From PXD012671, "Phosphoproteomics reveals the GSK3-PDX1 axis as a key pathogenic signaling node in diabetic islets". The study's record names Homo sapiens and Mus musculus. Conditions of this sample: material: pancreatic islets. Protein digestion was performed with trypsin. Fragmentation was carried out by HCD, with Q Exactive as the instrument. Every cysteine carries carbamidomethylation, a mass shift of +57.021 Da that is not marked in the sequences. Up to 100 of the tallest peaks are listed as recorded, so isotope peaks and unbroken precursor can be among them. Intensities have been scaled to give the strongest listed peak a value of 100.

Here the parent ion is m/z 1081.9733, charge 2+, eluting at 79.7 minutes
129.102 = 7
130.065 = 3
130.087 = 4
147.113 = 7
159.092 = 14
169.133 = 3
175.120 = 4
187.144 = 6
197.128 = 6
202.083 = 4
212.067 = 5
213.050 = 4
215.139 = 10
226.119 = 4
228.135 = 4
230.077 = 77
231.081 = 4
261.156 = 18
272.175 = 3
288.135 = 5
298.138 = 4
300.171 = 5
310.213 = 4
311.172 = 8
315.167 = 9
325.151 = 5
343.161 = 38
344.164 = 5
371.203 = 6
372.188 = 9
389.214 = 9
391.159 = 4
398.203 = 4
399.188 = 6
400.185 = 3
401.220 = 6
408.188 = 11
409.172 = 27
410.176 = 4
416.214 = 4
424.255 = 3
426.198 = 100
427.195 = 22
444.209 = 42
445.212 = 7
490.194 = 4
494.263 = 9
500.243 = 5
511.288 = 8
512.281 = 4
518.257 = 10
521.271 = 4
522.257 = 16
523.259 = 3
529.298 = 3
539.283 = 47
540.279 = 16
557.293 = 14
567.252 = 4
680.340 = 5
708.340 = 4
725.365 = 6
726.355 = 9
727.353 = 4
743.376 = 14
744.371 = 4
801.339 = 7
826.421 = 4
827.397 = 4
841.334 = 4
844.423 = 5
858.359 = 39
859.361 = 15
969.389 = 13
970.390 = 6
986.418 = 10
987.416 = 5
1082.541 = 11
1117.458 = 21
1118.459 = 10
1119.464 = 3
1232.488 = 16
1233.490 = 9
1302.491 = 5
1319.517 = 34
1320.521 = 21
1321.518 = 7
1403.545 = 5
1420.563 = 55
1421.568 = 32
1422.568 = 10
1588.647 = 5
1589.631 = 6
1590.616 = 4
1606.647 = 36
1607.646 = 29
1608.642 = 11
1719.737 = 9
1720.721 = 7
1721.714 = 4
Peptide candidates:
1. DNLTLWTSDMQGD(-18.01)GEEQNK | fair, 70%
2. DNLTLWTSDMQGDGE(-18.01)EQNK | speculative, 15%
3. something else | speculative, 15%
Too few site-determining ions to place the modification firmly.
Observed mass: 2161.932 Da
Identified fragments (first sequence): y1-H2O 129.102, y1-NH3 130.087, y1 147.113, imm. W 159.092, LT-CO internal 187.144, LT-H2O internal 197.128, a2 202.083, b2-H2O 212.067, b2-NH3 213.050, LT internal 215.139, NL internal 228.135, b2 230.077, b2 M+1 231.081, y2 261.156, LW-CO internal 272.175, WT internal 288.135, LW internal 300.171, a3 315.167, b3-H2O 325.151, b3 343.161, b3 M+1 344.164, y3-H2O 371.203, y3-NH3 372.188, y3 389.214, TLW internal 401.220, a4 416.214, b4-H2O 426.198, b4 444.209, b4 M+1 445.212, WTSD internal 490.194, y4-H2O 500.243, y4 518.257, a5 529.298, b5-H2O 539.283, b5 557.293, b6-H2O 725.365, b6 743.376, y7 801.339, b7-NH3 827.397, y8-NH3 841.334, b7 844.423, y8 858.359, y8 M+1 859.361, y9-NH3 969.389, y9-NH3 M+1 970.390, y9 986.418, y9 M+1 987.416, y10 1117.458, y10 M+1 1118.459, y10 M+2 1119.464, y11 1232.488, y11 M+1 1233.490, y12-NH3 1302.491, y12 1319.517, y12 M+1 1320.521, y12 M+2 1321.518, y13-NH3 1403.545, y13 1420.563, y13 M+1 1421.568, y13 M+2 1422.568, y14-H2O 1588.647, y14-NH3 1589.631, y14 1606.647, y14 M+1 1607.646, y14 M+2 1608.642, y15 1719.737